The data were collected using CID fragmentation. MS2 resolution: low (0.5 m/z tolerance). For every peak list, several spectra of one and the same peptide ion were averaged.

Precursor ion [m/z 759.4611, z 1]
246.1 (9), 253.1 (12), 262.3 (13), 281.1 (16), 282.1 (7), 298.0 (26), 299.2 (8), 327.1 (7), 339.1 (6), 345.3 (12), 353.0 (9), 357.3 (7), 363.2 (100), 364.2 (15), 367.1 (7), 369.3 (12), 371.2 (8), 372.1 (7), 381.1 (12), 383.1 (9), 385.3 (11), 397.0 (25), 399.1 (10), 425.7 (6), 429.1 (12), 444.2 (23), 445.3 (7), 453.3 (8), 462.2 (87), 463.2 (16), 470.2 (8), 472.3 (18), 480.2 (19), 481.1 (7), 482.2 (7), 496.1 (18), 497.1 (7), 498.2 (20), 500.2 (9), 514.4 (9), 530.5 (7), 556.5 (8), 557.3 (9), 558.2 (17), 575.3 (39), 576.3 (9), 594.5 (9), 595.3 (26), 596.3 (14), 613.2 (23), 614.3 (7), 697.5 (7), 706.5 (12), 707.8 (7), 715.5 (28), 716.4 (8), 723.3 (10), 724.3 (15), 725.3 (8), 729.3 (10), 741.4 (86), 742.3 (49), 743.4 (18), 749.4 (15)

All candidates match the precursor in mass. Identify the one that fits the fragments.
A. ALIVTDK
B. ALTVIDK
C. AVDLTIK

A, namely ALIVTDK. In terms of matched b and y ions, the counts are 8 for A, 5 for B and 3 for C.

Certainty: 99%
Annotated peaks:
- y3 +TDK, 363.2
- y4 +V, 462.2
- y5 +I, 575.3
- b5, 498.2
- b6 +D, 613.2
- y4-H2O, 444.2
- y5-H2O, 557.3
- b5-H2O, 480.2
- b6-H2O, 595.3
- a4, 369.3
- a5, 470.2
- prec-H2O, 741.4
- y3 13C, 364.2
- y4-H2O 13C, 445.3
- y4 13C, 463.2
- b5-H2O 13C, 481.1
- y5 13C, 576.3
- b6 13C, 614.3